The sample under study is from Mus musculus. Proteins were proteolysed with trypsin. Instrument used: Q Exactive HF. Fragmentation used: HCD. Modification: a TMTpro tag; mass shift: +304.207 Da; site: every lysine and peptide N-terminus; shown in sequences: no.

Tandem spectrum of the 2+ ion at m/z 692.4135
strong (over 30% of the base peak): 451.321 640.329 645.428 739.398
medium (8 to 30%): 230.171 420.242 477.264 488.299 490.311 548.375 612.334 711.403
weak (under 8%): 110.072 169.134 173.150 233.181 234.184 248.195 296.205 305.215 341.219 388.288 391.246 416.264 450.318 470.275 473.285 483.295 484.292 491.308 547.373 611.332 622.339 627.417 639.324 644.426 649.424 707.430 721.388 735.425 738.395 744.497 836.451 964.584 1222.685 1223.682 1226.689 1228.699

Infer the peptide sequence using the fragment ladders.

The precursor sits at m/z 692.4135 with charge 2+, so the neutral mass is 1382.812 Da.

y ions: C-terminus first, starting mass water plus a proton (19.018):
y1 451.321: +432.303 = K(+304.21)
y2 548.375: +97.054 = P
y3 645.428: +97.053 = P
y4 744.497: +99.069 = V
y6 964.584: +220.087 = possibly G + Y (order not shown)
Intact peptide (MH+) less the final y ion: 419.24 = D with the terminal +304.21

b ions in order from the N-terminus, measured from a proton (1.007):
b1 420.242: +419.235 = D with the terminal +304.21
b2 477.264: +57.022 = G
b3 640.329: +163.065 = Y
b4 739.398: +99.069 = V
b5 836.451: +97.053 = P
Remaining mass between the last b ion and MH+ - H2O: 529.36 = possibly K(+304.21) + P (order not shown)

Calculated mass 1382.805 Da; matched peptide DGYVPPK.

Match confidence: 0.99
Assignments: 305.215 cleaved tag, 420.242 b1, 451.321 y1, 477.264 b2, 548.375 y2, 612.334 a3, 627.417 y3-H2O, 640.329 b3, 645.428 y3, 711.403 a4, 721.388 b4-H2O, 739.398 b4, 744.497 y4, 836.451 b5, 964.584 y6